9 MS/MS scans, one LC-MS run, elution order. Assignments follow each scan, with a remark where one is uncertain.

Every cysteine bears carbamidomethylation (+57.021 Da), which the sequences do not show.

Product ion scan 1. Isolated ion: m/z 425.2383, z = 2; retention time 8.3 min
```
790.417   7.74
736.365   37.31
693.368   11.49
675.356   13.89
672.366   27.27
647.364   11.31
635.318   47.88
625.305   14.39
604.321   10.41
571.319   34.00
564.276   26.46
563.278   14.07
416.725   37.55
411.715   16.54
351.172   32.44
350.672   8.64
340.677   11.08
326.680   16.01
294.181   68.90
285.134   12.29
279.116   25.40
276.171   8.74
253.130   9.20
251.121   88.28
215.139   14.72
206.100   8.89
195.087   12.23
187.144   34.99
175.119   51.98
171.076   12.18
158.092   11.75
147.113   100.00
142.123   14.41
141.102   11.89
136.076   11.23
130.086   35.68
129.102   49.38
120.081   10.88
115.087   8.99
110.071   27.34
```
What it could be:
#1 RVNYAAR	90%
Residues the ladder does not order: V2-A5
Assigned peaks: 175.119 -> y1 | 416.725 -> parent-NH3++ | 675.356 -> b6 | 158.092 -> y1-NH3 | 693.368 -> y6 | 647.364 -> a6 | 136.076 -> imm(Y) | 604.321 -> b5

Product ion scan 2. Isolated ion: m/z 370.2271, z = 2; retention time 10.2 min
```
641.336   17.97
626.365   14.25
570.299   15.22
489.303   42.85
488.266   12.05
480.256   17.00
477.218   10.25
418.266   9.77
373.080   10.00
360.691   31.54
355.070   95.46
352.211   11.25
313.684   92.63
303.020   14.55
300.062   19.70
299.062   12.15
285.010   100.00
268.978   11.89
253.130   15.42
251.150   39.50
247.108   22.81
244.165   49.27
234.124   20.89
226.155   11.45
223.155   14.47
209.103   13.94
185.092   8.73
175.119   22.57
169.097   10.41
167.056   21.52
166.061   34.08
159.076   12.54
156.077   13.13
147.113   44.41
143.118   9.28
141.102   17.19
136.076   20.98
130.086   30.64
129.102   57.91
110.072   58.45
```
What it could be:
#1 IHATGLK	98%
Residues the ladder does not order: T4-G5
Assigned peaks: 313.684 -> y6++ | 110.072 -> imm(H) | 129.102 -> y1-H2O | 147.113 -> y1 | 489.303 -> y5 | 251.150 -> b2 | 130.086 -> y1-NH3 | 480.256 -> b5 | 223.155 -> a2 | 626.365 -> y6 | 418.266 -> y4

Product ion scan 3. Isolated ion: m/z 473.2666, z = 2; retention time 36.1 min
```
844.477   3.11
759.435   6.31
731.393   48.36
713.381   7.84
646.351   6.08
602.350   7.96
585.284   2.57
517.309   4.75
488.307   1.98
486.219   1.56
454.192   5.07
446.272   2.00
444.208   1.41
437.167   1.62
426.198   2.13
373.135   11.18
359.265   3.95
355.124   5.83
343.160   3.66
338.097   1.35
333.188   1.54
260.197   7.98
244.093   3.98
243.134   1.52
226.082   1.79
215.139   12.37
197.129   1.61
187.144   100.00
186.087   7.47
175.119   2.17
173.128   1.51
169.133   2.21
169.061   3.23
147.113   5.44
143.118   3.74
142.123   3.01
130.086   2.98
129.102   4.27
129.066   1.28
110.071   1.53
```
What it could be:
#1 TIENEVIK	99%
Residues the ladder does not order: none
Assigned peaks: 187.144 -> a2 | 731.393 -> y6 | 215.139 -> b2 | 373.135 -> int(ENE) | 260.197 -> y2 | 602.350 -> y5 | 713.381 -> y6-H2O | 355.124 -> int(ENE-H2O) | 147.113 -> y1 | 129.102 -> y1-H2O | 244.093 -> int(EN) | 359.265 -> y3 | 343.160 -> int(NEV) | 844.477 -> y7 | 130.086 -> y1-NH3 | 488.307 -> y4 | 226.082 -> int(EN-H2O) | 197.129 -> b2-H2O | 486.219 -> int(IENE) | 243.134 -> int(IE)

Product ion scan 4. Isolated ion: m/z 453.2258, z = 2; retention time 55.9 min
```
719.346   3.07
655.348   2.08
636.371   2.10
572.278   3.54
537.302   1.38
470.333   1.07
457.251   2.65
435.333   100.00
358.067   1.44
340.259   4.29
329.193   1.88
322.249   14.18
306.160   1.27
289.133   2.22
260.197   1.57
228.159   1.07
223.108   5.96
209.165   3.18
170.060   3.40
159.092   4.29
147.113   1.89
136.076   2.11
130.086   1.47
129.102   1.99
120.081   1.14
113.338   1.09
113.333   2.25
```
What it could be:
#1 SYMTYLK	90%
Residues the ladder does not order: S1-Y2, M3-Y5
Assigned peaks: 223.108 -> a2 | 136.076 -> imm(Y) | 655.348 -> y5 | 129.102 -> y1-H2O | 147.113 -> y1 | 260.197 -> y2 | 130.086 -> y1-NH3

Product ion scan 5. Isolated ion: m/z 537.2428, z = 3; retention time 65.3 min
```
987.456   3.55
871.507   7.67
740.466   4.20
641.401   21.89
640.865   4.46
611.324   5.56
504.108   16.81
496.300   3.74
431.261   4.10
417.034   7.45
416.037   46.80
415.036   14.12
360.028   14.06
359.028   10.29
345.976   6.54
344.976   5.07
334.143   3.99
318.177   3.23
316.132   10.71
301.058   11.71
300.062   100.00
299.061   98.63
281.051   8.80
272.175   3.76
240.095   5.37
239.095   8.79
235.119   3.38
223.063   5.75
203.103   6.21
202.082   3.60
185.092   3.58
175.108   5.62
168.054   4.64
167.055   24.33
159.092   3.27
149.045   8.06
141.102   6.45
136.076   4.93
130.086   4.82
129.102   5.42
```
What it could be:
#1 IWYCTGGLMHDEK	60%
Assigned peaks: 129.102 -> y1-H2O | 136.076 -> imm(Y) | 130.086 -> y1-NH3 | 272.175 -> a2 | 987.456 -> y9 | 159.092 -> imm(W)

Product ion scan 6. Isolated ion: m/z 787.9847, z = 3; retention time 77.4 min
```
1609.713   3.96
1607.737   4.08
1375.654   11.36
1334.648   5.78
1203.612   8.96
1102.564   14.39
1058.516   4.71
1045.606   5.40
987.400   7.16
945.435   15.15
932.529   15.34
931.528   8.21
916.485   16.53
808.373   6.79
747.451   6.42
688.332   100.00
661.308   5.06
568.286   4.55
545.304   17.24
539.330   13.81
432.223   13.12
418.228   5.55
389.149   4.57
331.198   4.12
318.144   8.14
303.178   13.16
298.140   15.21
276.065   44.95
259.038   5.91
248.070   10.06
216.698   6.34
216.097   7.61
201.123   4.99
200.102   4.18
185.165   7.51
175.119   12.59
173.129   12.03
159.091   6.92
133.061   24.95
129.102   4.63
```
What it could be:
#1 DCLGCM[+15.9949]CDMTWEK[+114.0429]LEQR	95%
#2 DCLGCMCDM[+15.9949]TWEK[+114.0429]LEQR	5%
Too few site-determining ions to place the modification firmly.
Residues the ladder does not order: D1-C2, G4-M6, C7-D8, E12-K13
Assigned peaks (top candidate): 276.065 -> b2 | 545.304 -> y4 | 916.485 -> y6 | 1102.564 -> y7 | 303.178 -> y2 | 432.223 -> y3 | 175.119 -> y1 | 248.070 -> a2 | 1203.612 -> y8 | 987.400 -> y14++ | 159.091 -> imm(W) | 1334.648 -> y9 | 389.149 -> b3 | 1609.713 -> y11

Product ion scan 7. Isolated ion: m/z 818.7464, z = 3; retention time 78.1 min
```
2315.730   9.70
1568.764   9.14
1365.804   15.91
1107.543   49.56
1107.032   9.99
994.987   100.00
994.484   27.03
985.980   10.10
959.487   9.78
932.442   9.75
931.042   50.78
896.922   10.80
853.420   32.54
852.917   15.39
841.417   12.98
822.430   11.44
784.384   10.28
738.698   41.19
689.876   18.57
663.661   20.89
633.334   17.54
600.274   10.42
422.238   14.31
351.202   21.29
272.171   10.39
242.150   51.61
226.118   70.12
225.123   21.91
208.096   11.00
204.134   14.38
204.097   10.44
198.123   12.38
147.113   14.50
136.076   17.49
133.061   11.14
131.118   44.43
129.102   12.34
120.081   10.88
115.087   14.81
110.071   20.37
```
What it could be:
#1 LQPQPWHGSSTYLHESALAFGK	90%
Residues the ladder does not order: L1-Q2, P3-Q4, P5-W6, G8-L13, E15-L18
Assigned peaks: 242.150 -> b2 | 994.484 -> y18++ | 225.123 -> b2-NH3 | 351.202 -> y3 | 110.071 -> imm(H) | 136.076 -> imm(Y) | 852.917 -> y16++ | 147.113 -> y1 | 204.134 -> y2 | 422.238 -> y4 | 129.102 -> y1-H2O | 822.430 -> y8 | 120.081 -> imm(F) | 784.384 -> y15++ | 985.980 -> y18-NH3++ | 1107.032 -> y20++ | 959.487 -> y9

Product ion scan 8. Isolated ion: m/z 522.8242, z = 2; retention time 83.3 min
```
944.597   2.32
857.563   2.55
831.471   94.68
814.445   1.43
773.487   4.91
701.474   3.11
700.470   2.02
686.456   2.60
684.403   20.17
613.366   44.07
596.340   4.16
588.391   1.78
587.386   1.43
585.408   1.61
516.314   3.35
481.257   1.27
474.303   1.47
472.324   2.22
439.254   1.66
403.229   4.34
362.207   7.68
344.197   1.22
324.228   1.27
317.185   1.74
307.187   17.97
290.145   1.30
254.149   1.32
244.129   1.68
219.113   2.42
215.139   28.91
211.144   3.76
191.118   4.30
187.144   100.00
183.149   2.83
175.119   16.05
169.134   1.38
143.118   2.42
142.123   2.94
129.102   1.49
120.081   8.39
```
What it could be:
#1 ASLSTLALLR	90%
Residues the ladder does not order: A1-L3, A7-L9
Assigned peaks: 175.119 -> y1 | 773.487 -> y7 | 686.456 -> y6 | 472.324 -> y4 | 585.408 -> y5 | 254.149 -> b3-H2O
Probably mixed in: TIFAPLIDR [z=2] - 215.139 -> b2 | 290.145 -> y2 | 362.207 -> b3 | 403.229 -> y3 | 516.314 -> y4 | 613.366 -> y5 | 684.403 -> y6 | 831.471 -> y7

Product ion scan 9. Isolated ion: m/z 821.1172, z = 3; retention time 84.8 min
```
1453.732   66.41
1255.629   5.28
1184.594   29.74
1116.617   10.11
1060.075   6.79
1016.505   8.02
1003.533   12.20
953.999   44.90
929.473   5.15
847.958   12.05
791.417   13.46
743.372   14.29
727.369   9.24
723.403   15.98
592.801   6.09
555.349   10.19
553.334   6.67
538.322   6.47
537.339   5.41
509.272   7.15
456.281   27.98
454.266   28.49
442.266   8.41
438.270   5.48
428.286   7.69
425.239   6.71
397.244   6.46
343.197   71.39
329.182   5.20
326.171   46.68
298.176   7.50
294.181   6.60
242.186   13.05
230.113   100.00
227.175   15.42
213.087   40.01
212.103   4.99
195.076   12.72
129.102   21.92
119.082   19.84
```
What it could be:
#1 TQLLVPDIKPTAPASSVSFSQFK	99%
Residues the ladder does not order: T1-Q2, P6-D7, P13-A14, S16-V17, S18-F19, S20-Q21, F22-K23
Assigned peaks: 230.113 -> b2 | 343.197 -> b3 | 1453.732 -> y14 | 326.171 -> b3-NH3 | 953.999 -> y18++ | 213.087 -> b2-NH3 | 1184.594 -> y11 | 454.266 -> int(PDIK) | 456.281 -> b4 | 129.102 -> y1-H2O | 227.175 -> int(LL) | 743.372 -> y6 | 791.417 -> y15++ | 242.186 -> int(IK) | 1003.533 -> y19++ | 847.958 -> y16++ | 555.349 -> b5 | 1116.617 -> y21++ | 727.369 -> y14++ | 1016.505 -> y9 | 428.286 -> a4 | 509.272 -> y4 | 1060.075 -> y20++ | 425.239 -> int(LVPD) | 553.334 -> b10++ | 294.181 -> y2 | 538.322 -> b5-NH3 | 592.801 -> y11++ | 438.270 -> b4-H2O | 537.339 -> b5-H2O | 1255.629 -> y12 | 929.473 -> y8 | 212.103 -> b2-H2O

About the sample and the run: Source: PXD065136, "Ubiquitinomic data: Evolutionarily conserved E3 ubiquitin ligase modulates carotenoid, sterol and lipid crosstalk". Sample: Phaffia rhodozyma. The sample: strain: CBS 6938; material: cells; time: 12 h culture; extract: K-ε-GG ubiquitin remnant peptide enrichment. Proteins were subjected to digestion with trypsin. Acquisition: HCD on Q Exactive HF-X.